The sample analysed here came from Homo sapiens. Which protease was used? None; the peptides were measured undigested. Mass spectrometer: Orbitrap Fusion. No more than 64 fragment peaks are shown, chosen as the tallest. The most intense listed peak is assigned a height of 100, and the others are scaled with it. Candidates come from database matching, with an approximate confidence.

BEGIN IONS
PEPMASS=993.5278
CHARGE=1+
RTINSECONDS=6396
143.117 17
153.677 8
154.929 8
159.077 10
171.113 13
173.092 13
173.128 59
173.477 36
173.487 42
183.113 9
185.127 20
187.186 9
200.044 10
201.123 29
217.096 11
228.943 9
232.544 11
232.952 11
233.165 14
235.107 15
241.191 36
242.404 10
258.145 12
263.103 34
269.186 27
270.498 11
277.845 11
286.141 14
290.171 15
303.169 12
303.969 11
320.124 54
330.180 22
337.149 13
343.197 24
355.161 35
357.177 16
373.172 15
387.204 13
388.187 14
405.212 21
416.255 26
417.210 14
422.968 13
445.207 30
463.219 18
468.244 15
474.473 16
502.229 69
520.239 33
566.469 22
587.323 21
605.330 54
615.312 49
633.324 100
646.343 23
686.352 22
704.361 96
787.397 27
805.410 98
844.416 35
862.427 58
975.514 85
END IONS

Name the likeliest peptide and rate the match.
SLFDGIATGL
How sure: confident
Also possible: none

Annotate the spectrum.
633.324 is b6; 805.410 is b8; 704.361 is b7; 975.514 is precursor-H2O; 502.229 is b5-H2O; 173.128 is a2; 862.427 is b9; 320.124 is internal FDG; 605.330 is a6; 615.312 is b6-H2O; 844.416 is b9-H2O; 263.103 is internal FD; 520.239 is b5; 201.123 is b2; 787.397 is b8-H2O; 343.197 is y4-H2O; 646.343 is y7; 686.352 is b7-H2O; 185.127 is internal IA; 463.219 is b4; 357.177 is internal DGIA; 235.107 is internal FD-CO; 290.171 is y3; 286.141 is internal DGI; 173.092 is internal AT; 171.113 is y2-H2O; 159.077 is internal TG

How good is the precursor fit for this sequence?
The deviation from the calculated m/z of 993.5251 is +2.7 ppm.

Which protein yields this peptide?
DNA (cytosine-5)-methyltransferase 3A (DNMT3A, Q9Y6K1), residues 638 to 647.

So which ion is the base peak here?
The peak at m/z 633.324 belongs to b6, i.e. the first 6 residues (SLFDGI), charge 1+.